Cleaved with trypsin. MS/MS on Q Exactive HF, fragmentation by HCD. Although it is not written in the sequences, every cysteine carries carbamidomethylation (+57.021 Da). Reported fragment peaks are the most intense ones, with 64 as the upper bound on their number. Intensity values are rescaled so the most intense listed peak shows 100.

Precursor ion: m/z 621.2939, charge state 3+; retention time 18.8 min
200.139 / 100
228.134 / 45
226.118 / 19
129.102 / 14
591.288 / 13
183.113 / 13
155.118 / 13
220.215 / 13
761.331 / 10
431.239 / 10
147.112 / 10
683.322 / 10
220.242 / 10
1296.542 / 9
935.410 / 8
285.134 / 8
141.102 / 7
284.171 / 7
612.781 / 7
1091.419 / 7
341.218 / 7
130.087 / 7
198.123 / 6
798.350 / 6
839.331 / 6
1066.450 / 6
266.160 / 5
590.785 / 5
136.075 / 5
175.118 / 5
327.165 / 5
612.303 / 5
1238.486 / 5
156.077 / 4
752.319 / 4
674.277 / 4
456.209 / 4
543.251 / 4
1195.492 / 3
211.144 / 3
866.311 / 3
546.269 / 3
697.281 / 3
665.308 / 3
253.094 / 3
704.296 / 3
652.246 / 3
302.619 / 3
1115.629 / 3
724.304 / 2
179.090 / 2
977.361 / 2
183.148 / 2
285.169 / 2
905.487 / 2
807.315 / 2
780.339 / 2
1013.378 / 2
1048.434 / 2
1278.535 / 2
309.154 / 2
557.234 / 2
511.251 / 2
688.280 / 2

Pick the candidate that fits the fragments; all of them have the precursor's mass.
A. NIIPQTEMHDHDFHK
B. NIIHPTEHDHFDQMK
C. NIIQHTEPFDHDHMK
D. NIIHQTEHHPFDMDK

Answer: A
Matches among the b and y ions: 13 for A, 4 for B, 4 for C and 5 for D.

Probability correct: 99%
Ions assigned: y1 at 147.112, y2 at 284.171, y3 at 431.239, y4 at 546.269, y5 at 683.322, y6 at 798.350, y7 at 935.410, y8 at 1066.450, y9 at 1195.492, y10 at 1296.542, y12++ at 761.331, b2 at 228.134, b3 at 341.218, y1-H2O at 129.102, y1-NH3 at 130.087, y2-H2O at 266.160, y5-H2O at 665.308, y6-H2O at 780.339, y8-H2O at 1048.434, y10-H2O at 1278.535, y11-NH3++ at 704.296, y12-H2O++ at 752.319, a2 at 200.139, IP-CO internal at 183.148, PQ-CO internal at 198.123, IP internal at 211.144, PQ internal at 226.118, HD internal at 253.094, FH internal at 285.134, PQT-H2O internal at 309.154, PQT internal at 327.165, PQTE internal at 456.209, PQTEMH internal at 724.304